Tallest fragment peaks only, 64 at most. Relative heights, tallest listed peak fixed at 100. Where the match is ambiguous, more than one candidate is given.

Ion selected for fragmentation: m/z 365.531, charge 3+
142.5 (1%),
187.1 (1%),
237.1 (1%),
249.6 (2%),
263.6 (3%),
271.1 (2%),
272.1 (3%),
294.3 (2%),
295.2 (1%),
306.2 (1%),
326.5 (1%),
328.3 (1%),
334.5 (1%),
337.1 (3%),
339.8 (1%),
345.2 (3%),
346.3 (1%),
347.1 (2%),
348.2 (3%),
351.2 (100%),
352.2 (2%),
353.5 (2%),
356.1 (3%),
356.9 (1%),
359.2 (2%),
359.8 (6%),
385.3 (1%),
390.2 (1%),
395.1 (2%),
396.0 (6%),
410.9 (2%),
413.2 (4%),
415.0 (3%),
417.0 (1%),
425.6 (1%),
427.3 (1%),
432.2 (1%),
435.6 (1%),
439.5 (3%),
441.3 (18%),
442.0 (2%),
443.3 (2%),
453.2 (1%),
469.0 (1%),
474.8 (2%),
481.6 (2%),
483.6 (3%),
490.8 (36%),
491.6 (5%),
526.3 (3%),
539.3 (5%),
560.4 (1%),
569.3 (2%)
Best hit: [+43.0058]-AVHAFLEHK [85%]; other [15%]
Modified residues: carbamylation on the N-terminus
Chemical formula: C50H75N15O13
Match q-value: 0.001
Neutral mass: 1093.571 Da
Order taken from the database: E7-H8
Fragment assignments:
413.2 y3 +EHK
526.3 y4 +L
263.6 y4++
337.1 y5++ +F
441.3 y7++ +HA
490.8 y8++ +V
351.2 b3 +[+43.0058]-AVH
569.3 b5 +AF
474.8 b8++ +LEH
352.2 b3 isotope

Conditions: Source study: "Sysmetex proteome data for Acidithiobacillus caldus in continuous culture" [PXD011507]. The material is from Acidithiobacillus caldus. Acetone-precipitated proteins dissolved in urea/thiourea, reduced with DTT, alkylated with iodoacetamide, digested with LysC then trypsin, desalted on STAGE tips; nano-LC with a 180 min gradient, Orbitrap MS/MS, positive mode, data-dependent acquisition. Digested with trypsin. Instrument used: LTQ Orbitrap Elite. Fragmentation used: CID. Expect fragment mass errors of up to 0.5 m/z.